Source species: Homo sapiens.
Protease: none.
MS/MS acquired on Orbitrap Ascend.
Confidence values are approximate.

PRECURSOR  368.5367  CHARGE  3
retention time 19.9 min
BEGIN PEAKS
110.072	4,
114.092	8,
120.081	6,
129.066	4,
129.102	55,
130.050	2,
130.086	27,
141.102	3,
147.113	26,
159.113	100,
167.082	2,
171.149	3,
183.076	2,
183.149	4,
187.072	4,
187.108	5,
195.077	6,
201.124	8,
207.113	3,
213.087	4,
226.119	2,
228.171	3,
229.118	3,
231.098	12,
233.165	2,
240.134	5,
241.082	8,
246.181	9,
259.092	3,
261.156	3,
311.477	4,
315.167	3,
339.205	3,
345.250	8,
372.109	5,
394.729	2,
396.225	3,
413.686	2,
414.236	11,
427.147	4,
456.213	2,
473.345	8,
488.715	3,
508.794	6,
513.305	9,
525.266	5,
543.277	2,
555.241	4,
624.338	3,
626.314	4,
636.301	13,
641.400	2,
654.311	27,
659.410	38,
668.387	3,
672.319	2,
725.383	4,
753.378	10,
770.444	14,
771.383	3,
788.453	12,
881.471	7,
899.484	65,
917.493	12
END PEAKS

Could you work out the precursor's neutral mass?
The expression (m/z − 1.00728) × 3 evaluates to 1102.588 Da.

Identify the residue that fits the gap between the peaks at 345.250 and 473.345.
That is a gap of 128.095, so it matches lysine (K) (residue mass 128.095).

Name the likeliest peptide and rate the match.
SVEEGEKVVK
Assignment confidence: 99%
Other contenders: -

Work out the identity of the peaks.
159.113 -> a2+, 899.484 -> y8-H2O+, 129.102 -> y1-H2O+, 659.410 -> y6+, 130.086 -> y1-NH3+, 147.113 -> y1+, 770.444 -> y7-H2O+, 788.453 -> y7+, 917.493 -> y8+, 231.098 -> internal EE-CO, 414.236 -> internal GEKV, 246.181 -> y2+, 241.082 -> internal EE-H2O, 473.345 -> y4+, 201.124 -> internal VE-CO, 345.250 -> y3+, 187.108 -> b2+, 187.072 -> internal EG, 229.118 -> internal VE, 315.167 -> internal GEK, 228.171 -> y2-H2O+, 259.092 -> internal EE, 641.400 -> y6-H2O+, 394.729 -> y7++

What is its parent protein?
Peroxisomal multifunctional enzyme type 2 (HSD17B4, P51659), residues 75 to 84.

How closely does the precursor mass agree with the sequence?
By calculation the m/z is 368.5363, which means an error of +1.1 ppm.

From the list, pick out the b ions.
b2.